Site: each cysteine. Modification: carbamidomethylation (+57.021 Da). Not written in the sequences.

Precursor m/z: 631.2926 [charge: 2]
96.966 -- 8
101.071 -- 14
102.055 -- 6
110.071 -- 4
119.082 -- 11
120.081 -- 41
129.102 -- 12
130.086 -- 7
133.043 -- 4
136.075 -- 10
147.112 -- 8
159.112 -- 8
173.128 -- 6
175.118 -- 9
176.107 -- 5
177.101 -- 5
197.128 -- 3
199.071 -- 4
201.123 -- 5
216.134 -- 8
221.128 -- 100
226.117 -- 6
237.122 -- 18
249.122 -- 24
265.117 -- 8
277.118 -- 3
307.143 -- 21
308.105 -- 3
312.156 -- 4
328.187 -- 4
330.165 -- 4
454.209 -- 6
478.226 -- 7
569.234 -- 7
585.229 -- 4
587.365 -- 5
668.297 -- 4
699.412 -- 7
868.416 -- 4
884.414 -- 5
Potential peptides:
* TYEFRSDSTR (90%)
PTMs: none
Theoretical neutral mass: 1260.5735 Da
Error: -2.2 ppm
Intensity explained: 25%
Bond coverage: 4 of 9
Organism: Mus musculus
Order not fixed by the main ion series: T1-Y2, F4-S6, D7-T9
Labelled peaks: {"175.118": "y1", "478.226": "y4", "868.416": "y7", "265.117": "b2", "237.122": "a2", "102.055": "immonium E", "120.081": "immonium F", "136.075": "immonium Y"}

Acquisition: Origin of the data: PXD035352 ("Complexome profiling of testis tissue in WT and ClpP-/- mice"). Source organism: Mus musculus. Sample details: run type: fraction series; material: testis mitochondria; genotype: ClpP knockout; extract: digitonin-solubilised mitochondrial complexes, blue native gel slice. Enzyme: trypsin. Instrument: Q Exactive; fragmentation: HCD.